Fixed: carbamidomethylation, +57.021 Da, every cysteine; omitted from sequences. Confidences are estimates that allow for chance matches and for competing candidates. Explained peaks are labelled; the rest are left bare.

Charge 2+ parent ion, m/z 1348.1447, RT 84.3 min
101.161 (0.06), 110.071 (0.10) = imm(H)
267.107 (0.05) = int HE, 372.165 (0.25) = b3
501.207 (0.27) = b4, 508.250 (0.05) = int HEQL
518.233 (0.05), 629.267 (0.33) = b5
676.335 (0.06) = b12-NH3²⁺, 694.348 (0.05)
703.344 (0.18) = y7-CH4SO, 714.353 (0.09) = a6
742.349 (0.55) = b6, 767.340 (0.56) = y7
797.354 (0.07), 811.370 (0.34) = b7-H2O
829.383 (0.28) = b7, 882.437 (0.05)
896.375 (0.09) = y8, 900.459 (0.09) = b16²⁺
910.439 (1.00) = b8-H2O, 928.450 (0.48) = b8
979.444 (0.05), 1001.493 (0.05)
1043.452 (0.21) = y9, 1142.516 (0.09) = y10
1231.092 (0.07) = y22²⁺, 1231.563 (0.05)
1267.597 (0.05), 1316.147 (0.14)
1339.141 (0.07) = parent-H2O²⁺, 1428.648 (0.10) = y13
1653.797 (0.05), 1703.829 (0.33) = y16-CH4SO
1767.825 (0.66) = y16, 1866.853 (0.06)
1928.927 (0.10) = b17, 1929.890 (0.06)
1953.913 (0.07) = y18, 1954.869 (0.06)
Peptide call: AYHEQLSVPEITNAVFEPSSMM(+15.99)AK
Certainty: 0.50
Lower-ranked matches: AYHEQLSVPEITNAVFEPSSM(+15.99)MAK, 0.50
These differ only in where the modification sits.
Measured neutral mass: 2694.275 Da

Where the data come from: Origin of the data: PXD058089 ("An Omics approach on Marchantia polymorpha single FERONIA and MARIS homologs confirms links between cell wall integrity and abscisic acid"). The analysed material came from Marchantia polymorpha. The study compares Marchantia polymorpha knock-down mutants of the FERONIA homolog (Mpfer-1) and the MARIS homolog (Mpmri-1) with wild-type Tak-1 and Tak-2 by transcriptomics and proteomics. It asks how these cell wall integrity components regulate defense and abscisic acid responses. Digest: trypsin. These are HCD spectra acquired on Q Exactive Plus.